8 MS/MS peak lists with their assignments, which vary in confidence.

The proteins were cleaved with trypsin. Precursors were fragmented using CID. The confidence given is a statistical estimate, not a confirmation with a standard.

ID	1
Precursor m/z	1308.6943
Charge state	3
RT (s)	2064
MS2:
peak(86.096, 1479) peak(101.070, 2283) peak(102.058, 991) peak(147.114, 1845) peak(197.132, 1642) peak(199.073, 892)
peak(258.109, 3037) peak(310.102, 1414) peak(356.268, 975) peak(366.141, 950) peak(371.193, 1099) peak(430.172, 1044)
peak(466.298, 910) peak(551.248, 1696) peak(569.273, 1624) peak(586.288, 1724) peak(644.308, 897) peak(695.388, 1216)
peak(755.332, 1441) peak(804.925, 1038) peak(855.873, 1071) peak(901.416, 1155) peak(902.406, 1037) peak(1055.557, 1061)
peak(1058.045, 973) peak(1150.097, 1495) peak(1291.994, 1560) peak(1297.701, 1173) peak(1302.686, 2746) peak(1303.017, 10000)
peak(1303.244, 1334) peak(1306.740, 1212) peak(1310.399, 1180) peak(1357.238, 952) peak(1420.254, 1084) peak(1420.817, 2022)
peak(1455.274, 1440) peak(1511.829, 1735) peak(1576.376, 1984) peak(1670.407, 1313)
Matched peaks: y1 147.114; y12^2 695.388; y27^2 1455.274; y28^2 1511.829; y29^2 1576.376; b2 258.109; b3 371.193; b5 586.288; b7 901.416; y3-18 356.268; b6-17 755.332; a1 101.070; precursor-17^3 1302.686; int(NWE) 430.172; imm(L/I) 86.096; precursor-17^3+i 1303.017
Sequence: QELTNWEIAQTVLVALHSSSPTQEVMEEATLIVKK selected as M+1
Match probability: 55%
Runners-up: something unlisted - 45%

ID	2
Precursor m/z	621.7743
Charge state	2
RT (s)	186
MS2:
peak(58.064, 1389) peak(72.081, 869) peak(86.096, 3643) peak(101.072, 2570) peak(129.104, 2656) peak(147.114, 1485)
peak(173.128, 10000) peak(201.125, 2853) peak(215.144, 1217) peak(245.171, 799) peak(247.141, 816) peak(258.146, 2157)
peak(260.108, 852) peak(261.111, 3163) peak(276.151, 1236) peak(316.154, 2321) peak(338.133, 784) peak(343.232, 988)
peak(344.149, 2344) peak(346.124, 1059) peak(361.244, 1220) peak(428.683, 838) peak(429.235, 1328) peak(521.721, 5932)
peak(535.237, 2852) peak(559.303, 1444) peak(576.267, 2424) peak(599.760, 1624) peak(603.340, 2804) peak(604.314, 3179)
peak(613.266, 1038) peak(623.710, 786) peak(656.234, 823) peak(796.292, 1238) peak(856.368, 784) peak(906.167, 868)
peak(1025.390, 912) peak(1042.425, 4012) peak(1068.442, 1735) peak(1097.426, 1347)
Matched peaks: y1 147.114; y2 276.151; y8 1042.425; y8^2 521.721; b2 201.125; b3 338.133; y1-18 129.104; y2-18 258.146; y8-17 1025.390; a2 173.128; precursor-17^2 613.266; imm(V) 72.081; imm(L/I) 86.096; imm(Q) 101.072
Sequence: TVDLNNC[Carbamidomethyl]QEK and a sodium ion in place of a proton (+21.982 Da), position not fixed by the fragments
Match probability: 40%
Runners-up: something unlisted - 60%

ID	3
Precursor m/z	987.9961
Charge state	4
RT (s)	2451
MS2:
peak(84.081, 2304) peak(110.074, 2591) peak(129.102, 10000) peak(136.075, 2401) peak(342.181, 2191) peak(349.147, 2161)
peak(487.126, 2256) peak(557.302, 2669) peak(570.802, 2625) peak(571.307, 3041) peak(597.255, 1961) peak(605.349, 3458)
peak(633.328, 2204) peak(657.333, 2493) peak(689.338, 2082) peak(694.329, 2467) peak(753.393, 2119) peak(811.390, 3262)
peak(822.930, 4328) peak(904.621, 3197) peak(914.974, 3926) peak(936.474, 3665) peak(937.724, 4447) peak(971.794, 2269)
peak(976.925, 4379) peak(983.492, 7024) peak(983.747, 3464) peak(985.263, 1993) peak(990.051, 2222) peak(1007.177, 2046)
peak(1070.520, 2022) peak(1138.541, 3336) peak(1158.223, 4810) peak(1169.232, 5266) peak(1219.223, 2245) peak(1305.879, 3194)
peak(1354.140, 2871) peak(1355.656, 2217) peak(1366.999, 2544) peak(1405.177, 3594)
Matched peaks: none
Sequence: no reliable match

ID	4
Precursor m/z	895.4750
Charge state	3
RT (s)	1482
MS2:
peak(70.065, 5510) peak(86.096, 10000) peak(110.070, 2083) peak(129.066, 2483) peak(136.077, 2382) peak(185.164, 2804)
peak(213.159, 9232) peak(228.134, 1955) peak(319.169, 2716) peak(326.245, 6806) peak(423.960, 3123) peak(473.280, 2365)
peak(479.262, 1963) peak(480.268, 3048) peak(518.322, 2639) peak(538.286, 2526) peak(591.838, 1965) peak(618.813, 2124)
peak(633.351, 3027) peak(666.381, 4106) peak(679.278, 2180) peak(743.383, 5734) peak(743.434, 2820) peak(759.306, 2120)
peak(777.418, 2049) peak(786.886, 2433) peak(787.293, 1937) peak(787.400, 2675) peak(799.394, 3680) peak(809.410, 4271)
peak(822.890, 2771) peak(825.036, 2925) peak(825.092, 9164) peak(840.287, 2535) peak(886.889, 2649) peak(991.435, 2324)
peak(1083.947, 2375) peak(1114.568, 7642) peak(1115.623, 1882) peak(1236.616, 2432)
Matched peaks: none
Sequence: no reliable match

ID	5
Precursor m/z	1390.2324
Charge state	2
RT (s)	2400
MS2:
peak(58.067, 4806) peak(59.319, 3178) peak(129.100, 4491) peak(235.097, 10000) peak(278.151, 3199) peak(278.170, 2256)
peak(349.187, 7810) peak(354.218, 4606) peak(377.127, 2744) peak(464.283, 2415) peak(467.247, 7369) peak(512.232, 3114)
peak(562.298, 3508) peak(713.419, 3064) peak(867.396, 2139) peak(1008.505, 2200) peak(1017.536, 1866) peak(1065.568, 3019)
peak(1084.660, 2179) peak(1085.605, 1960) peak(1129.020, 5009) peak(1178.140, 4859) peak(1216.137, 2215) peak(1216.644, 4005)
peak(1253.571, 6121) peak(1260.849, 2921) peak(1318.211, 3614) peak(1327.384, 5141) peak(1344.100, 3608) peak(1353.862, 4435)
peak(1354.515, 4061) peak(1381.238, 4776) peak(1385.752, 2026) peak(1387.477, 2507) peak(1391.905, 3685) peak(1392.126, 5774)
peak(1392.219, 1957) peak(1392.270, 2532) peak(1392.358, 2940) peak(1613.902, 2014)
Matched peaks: y2 278.151; y3 349.187; y5 562.298; b11 1253.571; b23^2 1216.137; y1-18 129.100; precursor-18^2 1381.238; int(MACA) 377.127; b23^2+i 1216.644
Sequence: MMACAVIFETRPALALITTIANVAMK
Match probability: 60%
Runners-up: something unlisted - 40%

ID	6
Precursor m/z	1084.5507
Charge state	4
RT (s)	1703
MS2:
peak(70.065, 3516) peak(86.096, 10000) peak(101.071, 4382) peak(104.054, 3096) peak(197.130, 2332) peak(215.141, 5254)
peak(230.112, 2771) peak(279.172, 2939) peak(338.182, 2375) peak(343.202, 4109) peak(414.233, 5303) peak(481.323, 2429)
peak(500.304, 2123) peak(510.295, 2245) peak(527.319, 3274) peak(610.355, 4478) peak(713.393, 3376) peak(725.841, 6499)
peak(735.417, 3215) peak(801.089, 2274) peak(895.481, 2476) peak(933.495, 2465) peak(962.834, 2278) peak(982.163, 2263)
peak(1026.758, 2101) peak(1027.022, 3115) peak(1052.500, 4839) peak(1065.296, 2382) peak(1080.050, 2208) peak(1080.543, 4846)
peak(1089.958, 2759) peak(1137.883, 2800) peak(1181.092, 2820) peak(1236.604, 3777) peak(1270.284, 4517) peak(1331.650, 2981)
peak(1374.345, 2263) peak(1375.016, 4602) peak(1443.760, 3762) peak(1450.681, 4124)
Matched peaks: y2 338.182; y6 735.417; y9 1052.500; y13 1450.681; y13^2 725.841; b2 215.141; b3 343.202; b4 414.233; b5 527.319; b2-18 197.130; b5-17 510.295; b6-18 610.355; precursor-17^4 1080.050; int(TQ) 230.112; imm(P) 70.065; imm(L/I) 86.096; imm(Q) 101.071; imm(M) 104.054
Sequence: LTQALTGQLSIPIKFEYSNGHVGNLMAPDSVSDDGLNIYR selected as M+1
Match probability: 40%
Runners-up: LTQALTGQLSIPIKFEYSN[Deamidated]GHVGNLMAPDSVSDDGLNIYR - 15%; something unlisted - 45%

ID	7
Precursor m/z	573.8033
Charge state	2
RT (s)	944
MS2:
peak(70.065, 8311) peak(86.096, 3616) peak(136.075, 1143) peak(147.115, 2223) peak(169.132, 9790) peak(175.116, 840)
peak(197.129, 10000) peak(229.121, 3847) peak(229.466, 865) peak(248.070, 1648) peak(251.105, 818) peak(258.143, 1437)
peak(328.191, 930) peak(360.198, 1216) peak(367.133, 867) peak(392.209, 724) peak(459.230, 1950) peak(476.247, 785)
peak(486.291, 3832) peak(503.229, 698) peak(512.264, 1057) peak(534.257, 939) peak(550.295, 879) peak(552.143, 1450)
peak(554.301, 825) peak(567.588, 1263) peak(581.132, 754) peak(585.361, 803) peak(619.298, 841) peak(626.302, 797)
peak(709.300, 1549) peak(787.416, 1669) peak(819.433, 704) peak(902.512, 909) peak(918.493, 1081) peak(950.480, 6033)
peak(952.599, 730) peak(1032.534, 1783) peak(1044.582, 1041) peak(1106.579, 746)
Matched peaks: y1 147.115; y4 486.291; y5 585.361; y7 787.416; y8 950.480; b2 197.129; b3 360.198; y2-18 258.143; y9-17 1032.534; a2 169.132; int(YS) 251.105; imm(P) 70.065; imm(L/I) 86.096; imm(Y) 136.075
Sequence: PVYSDVPIEK
Match probability: 98%
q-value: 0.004

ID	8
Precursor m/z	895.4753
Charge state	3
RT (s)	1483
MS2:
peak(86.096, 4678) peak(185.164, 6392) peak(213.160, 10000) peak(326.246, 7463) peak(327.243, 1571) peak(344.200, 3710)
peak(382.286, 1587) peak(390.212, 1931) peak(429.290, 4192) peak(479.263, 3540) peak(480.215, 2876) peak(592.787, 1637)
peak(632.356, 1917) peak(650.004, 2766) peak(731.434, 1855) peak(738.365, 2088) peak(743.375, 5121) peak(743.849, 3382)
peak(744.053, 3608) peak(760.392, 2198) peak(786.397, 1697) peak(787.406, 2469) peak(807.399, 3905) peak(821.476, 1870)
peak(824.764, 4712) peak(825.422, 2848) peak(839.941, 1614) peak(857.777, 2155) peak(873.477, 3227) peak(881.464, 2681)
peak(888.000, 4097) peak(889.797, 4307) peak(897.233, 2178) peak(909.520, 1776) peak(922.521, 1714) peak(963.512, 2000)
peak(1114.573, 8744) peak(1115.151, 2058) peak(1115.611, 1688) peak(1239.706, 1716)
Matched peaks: y4 390.212; y7 760.392; y8 873.477; y15^2 839.941; y20^2 1114.573; y22^3 824.764; y23^3 857.777; b2 213.160; b3 326.246; y7-17 743.375; a2 185.164; precursor-17^3 889.797; int(VLM) 344.200; imm(L/I) 86.096
Sequence: IVLMPVHTDADIDKIQLEIQAGSR + a sodium ion in place of a proton (+21.982 Da) (site open)
Match probability: 40%
Runners-up: something unlisted - 60%